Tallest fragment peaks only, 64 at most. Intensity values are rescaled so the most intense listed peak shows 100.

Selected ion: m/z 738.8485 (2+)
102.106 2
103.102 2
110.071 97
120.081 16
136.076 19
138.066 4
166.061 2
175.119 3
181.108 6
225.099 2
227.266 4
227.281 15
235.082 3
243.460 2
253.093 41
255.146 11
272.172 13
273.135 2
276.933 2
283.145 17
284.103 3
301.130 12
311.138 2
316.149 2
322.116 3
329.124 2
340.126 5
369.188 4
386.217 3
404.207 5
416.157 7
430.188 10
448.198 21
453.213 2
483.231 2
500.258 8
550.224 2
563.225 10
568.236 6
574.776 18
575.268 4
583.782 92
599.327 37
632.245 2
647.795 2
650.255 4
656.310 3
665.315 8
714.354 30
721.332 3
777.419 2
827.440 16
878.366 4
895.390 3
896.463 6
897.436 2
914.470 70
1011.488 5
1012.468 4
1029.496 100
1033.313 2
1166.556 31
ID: FYHDSLDVNNPR 0.99
Modifications: none
Explained intensity: 91%
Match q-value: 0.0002
Peptide ends: one end was not made by the enzyme
Marked peaks:
102.106 2 unassigned
103.102 2 unassigned
110.071 97 Imm-H
120.081 16 Imm-F
136.076 19 Imm-Y
138.066 4 unassigned
166.061 2 unassigned
175.119 3 y1
181.108 6 unassigned
225.099 2 int(HD-CO)
227.266 4 unassigned
227.281 15 unassigned
235.082 3 unassigned
243.460 2 unassigned
253.093 41 int(HD)
255.146 11 y2-NH3
272.172 13 y2
273.135 2 int(YH-CO)
276.933 2 unassigned
283.145 17 a2
284.103 3 unassigned
301.130 12 int(YH)
311.138 2 b2
316.149 2 int(DSL)
322.116 3 int(HDS-H2O)
329.124 2 unassigned
340.126 5 int(HDS)
369.188 4 y3-NH3
386.217 3 y3
404.207 5 unassigned
416.157 7 int(YHD)
430.188 10 b3-H2O
448.198 21 b3
453.213 2 int(HDSL)
483.231 2 y4-NH3
500.258 8 y4
550.224 2 unassigned
563.225 10 b4
568.236 6 unassigned
574.776 18 y10-H2O++
575.268 4 y10-NH3++
583.782 92 y10++
599.327 37 y5
632.245 2 b5-H2O
647.795 2 unassigned
650.255 4 b5
656.310 3 y11-H2O++
665.315 8 y11++
714.354 30 y6
721.332 3 unassigned
777.419 2 unassigned
827.440 16 y7
878.366 4 b7
895.390 3 unassigned
896.463 6 y8-H2O
897.436 2 y8-NH3
914.470 70 y8
1011.488 5 y9-H2O
1012.468 4 y9-NH3
1029.496 100 y9
1033.313 2 unassigned
1166.556 31 y10

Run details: Enzyme used for proteolysis: trypsin. How were the ions fragmented? By HCD.